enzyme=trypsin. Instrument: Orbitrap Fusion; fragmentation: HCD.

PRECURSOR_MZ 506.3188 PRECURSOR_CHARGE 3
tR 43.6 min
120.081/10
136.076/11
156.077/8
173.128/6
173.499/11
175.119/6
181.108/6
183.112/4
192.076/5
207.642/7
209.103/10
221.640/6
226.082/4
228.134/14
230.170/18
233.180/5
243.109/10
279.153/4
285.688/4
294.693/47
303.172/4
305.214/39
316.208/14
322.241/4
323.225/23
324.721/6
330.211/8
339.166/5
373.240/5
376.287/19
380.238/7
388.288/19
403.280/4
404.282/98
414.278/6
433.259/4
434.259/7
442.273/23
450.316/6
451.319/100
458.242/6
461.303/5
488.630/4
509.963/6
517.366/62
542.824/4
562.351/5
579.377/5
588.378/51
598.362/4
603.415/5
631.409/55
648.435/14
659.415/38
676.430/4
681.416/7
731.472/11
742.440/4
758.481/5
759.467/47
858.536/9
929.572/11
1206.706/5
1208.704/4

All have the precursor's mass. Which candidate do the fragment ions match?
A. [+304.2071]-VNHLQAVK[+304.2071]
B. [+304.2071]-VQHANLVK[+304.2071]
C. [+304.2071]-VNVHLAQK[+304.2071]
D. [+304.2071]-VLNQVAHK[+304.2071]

Answer: D
Matching the b and y ions to the spectrum gives 2 for A, 2 for B, 3 for C and 12 for D.

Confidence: high, 99%
Fragment ions: [(451.319, "y1"), (588.378, "y2"), (294.693, "y2++"), (659.415, "y3"), (330.211, "y3++"), (758.481, "y4"), (404.282, "b1"), (517.366, "b2"), (631.409, "b3"), (759.467, "b4"), (858.536, "b5"), (929.572, "b6"), (742.440, "b4-NH3"), (376.287, "a1"), (603.415, "a3"), (731.472, "a4"), (181.108, "internal AH-CO"), (209.103, "internal AH"), (228.134, "internal LN"), (243.109, "internal NQ"), (305.214, "cleaved tag")]